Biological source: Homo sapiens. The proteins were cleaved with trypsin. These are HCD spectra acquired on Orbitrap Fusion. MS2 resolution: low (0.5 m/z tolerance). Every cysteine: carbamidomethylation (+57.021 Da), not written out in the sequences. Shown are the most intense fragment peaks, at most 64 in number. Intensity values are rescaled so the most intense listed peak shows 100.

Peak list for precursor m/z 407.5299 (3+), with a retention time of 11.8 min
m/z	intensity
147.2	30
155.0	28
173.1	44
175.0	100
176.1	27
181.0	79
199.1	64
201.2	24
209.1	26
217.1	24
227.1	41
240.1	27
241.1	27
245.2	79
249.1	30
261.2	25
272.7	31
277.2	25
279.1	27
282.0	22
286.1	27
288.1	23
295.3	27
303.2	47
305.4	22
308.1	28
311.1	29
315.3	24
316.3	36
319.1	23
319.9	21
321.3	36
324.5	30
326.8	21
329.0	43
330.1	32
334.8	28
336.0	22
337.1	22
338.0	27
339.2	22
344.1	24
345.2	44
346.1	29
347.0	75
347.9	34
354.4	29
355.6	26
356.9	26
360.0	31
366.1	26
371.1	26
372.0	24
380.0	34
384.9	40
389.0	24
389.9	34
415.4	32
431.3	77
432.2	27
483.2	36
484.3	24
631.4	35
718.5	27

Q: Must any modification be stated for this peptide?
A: Nope.

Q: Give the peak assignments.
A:
| m/z | ion |
|---|---|
| 175.0 | y1 |
| 303.2 | y2 |
| 431.3 | y3 |
| 631.4 | y5 |
| 316.3 | y5^2 |
| 718.5 | y6 |
| 360.0 | y6^2 |
| 245.2 | b2 |
| 227.1 | b2-H2O |
| 432.2 | y3 iso1 |

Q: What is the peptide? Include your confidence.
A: EDEESSIQKR
ID confidence: near certain

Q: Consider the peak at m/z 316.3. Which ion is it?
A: The ion at m/z 316.3 is y5^2, corresponding to the last 5 residues (SIQKR), charge 2+.

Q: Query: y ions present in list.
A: y1, y2, y3, y5 and y6.